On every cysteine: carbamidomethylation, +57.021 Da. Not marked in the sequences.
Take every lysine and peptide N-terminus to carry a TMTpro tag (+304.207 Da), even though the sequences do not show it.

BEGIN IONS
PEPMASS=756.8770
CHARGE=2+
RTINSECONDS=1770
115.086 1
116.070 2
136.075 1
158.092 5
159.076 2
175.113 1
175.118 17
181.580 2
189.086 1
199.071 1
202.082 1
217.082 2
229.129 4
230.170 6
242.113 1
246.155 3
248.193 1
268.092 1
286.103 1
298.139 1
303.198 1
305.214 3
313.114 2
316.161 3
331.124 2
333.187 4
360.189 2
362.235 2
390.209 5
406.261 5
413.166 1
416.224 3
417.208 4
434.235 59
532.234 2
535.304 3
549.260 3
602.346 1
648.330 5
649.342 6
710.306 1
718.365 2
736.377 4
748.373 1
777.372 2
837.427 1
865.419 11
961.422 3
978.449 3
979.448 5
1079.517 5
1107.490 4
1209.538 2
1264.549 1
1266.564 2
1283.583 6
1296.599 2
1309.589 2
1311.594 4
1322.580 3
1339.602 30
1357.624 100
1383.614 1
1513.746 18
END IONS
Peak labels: 434.235 y4 | 175.118 y1 | 865.419 b5 | 649.342 b3 | 406.261 b1 | 158.092 y1-NH3 | 1079.517 b7 | 648.330 y6 | 736.377 b4 | 1107.490 y10 | 229.129 y2-NH3 | 417.208 y4-NH3 | 333.187 y3 | 416.224 y4-H2O | 961.422 y9-NH3 | 305.214 intact tag | 316.161 y3-NH3 | 535.304 b2 | 246.155 y2 | 978.449 y9 | 549.260 y5 | 217.082 int(SE) | 777.372 y7 | 532.234 y5-NH3 | 159.076 int(SA) | 313.114 int(ENS-H2O) | 718.365 b4-H2O | 331.124 int(ENS) | 199.071 int(SE-H2O) | 837.427 a5 | 202.082 int(NS) | 189.086 int(TS)
Ranked matches:
1) TENSEVDTSAR - high
Calculated mass: 1511.7388 Da | Precursor mass error: +0.4 ppm | From protein: Biorientation of chromosomes in cell division protein 1-like 1 (Bod1l, E9Q6J5) | Location: 1457-1467 | Order not shown by the fragments: none

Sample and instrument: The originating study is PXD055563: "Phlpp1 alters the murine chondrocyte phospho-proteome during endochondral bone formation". The sample is from Mus musculus. Recorded for this sample: material: chondrocytes; extract: total protein (unenriched); fraction: 05. Digested with trypsin. The mass spectrometer used for acquisition was Orbitrap Fusion Lumos.